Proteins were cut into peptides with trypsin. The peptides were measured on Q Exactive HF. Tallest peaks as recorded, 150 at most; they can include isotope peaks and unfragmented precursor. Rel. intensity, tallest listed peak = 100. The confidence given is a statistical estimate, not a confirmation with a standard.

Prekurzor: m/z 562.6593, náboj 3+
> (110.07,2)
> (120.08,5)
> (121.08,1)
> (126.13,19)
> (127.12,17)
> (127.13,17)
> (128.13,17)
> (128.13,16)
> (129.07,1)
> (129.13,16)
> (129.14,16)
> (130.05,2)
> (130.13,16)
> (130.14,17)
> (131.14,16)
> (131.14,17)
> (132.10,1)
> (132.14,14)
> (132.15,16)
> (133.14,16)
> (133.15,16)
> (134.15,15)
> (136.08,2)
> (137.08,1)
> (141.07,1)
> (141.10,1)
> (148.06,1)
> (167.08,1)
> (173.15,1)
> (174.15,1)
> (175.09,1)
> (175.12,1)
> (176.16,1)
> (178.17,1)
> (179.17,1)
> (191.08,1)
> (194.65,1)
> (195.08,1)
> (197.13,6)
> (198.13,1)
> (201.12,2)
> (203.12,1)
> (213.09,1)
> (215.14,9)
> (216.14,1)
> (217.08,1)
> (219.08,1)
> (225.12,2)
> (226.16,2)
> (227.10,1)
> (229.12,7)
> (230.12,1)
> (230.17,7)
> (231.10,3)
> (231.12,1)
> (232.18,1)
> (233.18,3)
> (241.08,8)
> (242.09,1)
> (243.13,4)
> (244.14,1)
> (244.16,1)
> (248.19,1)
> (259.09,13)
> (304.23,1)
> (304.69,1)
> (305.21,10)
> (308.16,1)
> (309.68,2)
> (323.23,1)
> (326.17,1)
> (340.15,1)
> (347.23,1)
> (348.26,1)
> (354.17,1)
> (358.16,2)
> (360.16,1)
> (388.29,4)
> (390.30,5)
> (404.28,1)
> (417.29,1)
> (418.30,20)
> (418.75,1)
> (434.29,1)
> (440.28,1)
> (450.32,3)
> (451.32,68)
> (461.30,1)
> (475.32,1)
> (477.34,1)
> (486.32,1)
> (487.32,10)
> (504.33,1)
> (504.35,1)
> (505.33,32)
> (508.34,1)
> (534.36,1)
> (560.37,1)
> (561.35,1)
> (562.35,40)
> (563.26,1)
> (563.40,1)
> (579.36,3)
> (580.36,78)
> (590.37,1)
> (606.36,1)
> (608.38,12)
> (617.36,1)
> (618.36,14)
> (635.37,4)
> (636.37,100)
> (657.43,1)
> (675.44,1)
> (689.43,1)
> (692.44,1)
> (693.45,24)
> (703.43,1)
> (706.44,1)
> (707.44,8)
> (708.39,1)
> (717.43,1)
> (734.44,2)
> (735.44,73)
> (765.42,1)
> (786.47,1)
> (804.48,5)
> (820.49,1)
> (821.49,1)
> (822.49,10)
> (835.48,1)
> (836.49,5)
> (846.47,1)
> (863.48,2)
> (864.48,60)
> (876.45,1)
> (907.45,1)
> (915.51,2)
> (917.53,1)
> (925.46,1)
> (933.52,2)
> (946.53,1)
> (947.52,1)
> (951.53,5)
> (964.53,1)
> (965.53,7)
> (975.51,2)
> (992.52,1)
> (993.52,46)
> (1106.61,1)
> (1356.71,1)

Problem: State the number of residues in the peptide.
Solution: 9 residues in total.

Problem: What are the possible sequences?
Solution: [+304.2071]-ISMVEELEK[+304.2071] (confidence 99%)

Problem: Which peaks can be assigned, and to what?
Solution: 126.13 reporter ion, 127.12 reporter ion, 127.13 reporter ion, 128.13 reporter ion, 128.13 reporter ion, 129.13 reporter ion, 129.14 reporter ion, 130.13 reporter ion, 130.14 reporter ion, 131.14 reporter ion, 131.14 reporter ion, 132.14 reporter ion, 132.15 reporter ion, 133.14 reporter ion, 133.15 reporter ion, 134.15 reporter ion, 191.08 int. SM-CO, 201.12 int. VE-CO, 203.12 int. MV-CO, 215.14 int. EL-CO, 216.14 int. EL-CO 13C, 219.08 int. SM, 225.12 int. EL-H2O, 226.16 y1 2+, 229.12 int. VE, 230.12 int. VE 13C, 231.10 int. EE-CO, 231.12 int. MV, 241.08 int. EE-H2O, 242.09 int. EE-H2O 13C, 243.13 int. EL, 244.14 int. EL 13C, 259.09 int. EE, 305.21 cleaved tag, 340.15 int. VEE-H2O, 347.23 y3 2+, 358.16 int. VEE, 360.16 int. MVE, 390.30 a1, 418.30 b1, 434.29 y1-NH3, 451.32 y1, 477.34 a2, 487.32 b2-H2O, 505.33 b2, 562.35 y2-H2O, 580.36 y2, 608.38 a3, 618.36 b3-H2O, 636.37 b3, 675.44 y3-H2O, 693.45 y3, 707.44 a4, 717.43 b4-H2O, 735.44 b4, 804.48 y4-H2O, 822.49 y4, 836.49 a5, 846.47 b5-H2O, 864.48 b5, 933.52 y5-H2O, 951.53 y5, 965.53 a6, 975.51 b6-H2O, 993.52 b6, 1106.61 b7